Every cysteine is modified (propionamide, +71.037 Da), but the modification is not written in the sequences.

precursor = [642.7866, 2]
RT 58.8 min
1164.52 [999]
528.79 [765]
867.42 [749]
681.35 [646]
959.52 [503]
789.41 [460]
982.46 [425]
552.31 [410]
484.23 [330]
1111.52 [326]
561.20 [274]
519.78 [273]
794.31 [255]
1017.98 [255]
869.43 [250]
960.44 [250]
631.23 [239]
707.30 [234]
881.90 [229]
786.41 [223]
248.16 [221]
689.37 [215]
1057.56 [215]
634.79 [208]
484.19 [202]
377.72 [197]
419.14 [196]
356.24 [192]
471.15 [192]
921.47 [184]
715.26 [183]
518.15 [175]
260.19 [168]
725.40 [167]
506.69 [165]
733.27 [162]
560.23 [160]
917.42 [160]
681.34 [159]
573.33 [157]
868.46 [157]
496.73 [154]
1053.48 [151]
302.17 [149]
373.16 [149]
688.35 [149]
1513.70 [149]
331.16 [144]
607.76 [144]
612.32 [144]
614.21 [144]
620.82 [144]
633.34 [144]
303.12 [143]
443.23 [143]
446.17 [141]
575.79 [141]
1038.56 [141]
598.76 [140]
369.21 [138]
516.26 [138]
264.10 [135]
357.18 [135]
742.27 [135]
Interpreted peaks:
260.19 → y2 +IK
552.31 → y4 +EY
681.35 → y5 +E
867.42 → y6 +W
982.46 → y7 +D
1053.48 → y8 +A
303.12 → b3 +CGA
733.27 → b6 +DWE
715.26 → b6-H2O
Candidate: CGADWEEYIK
Confidence in the match: confident, 99%
Not ruled out: none
Modified residues: only the fixed ones; Calculated monoisotopic mass: 1283.5492 Da; Error: +7.3 ppm; Share of listed intensity explained: 20%; Bond coverage: 6 of 9; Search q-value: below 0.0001; Protein: Damage-control phosphatase ARMT1 (ARMT1, Q9H993); Position in protein: 315-324; Observed mass: 1283.559 Da

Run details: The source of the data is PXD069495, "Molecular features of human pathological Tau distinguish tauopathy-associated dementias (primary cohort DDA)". The sample originates from Homo sapiens. Recorded for this sample: material: cerebral cortex; clinical group: Alzheimer disease; extract: sarkosyl-insoluble fraction. Digestion: trypsin. What were the spectra measured on? timsTOF Pro.